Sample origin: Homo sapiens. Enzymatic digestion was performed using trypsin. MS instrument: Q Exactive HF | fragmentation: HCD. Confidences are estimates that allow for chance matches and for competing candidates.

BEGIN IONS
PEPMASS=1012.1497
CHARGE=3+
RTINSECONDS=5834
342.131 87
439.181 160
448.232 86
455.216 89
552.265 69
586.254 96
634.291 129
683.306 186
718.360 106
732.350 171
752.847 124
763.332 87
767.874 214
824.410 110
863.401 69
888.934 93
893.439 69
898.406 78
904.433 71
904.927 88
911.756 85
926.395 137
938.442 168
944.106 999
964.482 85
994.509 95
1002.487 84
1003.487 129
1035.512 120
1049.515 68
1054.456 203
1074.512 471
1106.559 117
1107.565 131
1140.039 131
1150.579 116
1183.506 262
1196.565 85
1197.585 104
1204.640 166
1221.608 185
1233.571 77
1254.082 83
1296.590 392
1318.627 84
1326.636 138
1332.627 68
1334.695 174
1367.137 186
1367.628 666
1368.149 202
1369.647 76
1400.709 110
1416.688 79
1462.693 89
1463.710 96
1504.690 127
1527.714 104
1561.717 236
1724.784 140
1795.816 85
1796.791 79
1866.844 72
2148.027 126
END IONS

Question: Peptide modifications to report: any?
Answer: None.

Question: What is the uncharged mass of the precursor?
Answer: The calculation (m/z − 1.00728) × 3 returns 3033.427 Da.

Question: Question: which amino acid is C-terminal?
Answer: Arginine, i.e. R.

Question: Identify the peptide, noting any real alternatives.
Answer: GFPPEDLMPLAAAYGHALEQYEGESWR (fairly high)

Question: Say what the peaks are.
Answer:
| m/z | ion |
|---|---|
| 944.106 | y25+++ |
| 1367.628 | y11 |
| 1074.512 | y19++ |
| 1296.590 | y10 |
| 1183.506 | y9 |
| 1561.717 | y13 |
| 1054.456 | y8 |
| 683.306 | int. PPEDLM |
| 1367.137 | y24++ |
| 1221.608 | b12-H2O |
| 439.181 | int. PPED |
| 1724.784 | y14 |
| 926.395 | y7 |
| 1140.039 | y20++ |
| 634.291 | y5 |
| 1504.690 | y12 |
| 2148.027 | y19 |
| 752.847 | y12++ |
| 1150.579 | b11-H2O |
| 586.254 | int. PEDLM |
| 455.216 | int. PEDL |
| 763.332 | y6 |
| 342.131 | int. PED |
| 448.232 | y3 |
| 911.756 | y24+++ |
| 1196.565 | y21++ |
| 1795.816 | y15 |
| 1318.627 | y23++ |
| 1254.082 | y22++ |
| 898.406 | y15++ |
| 1866.844 | y16 |
| 552.265 | int. PPEDL |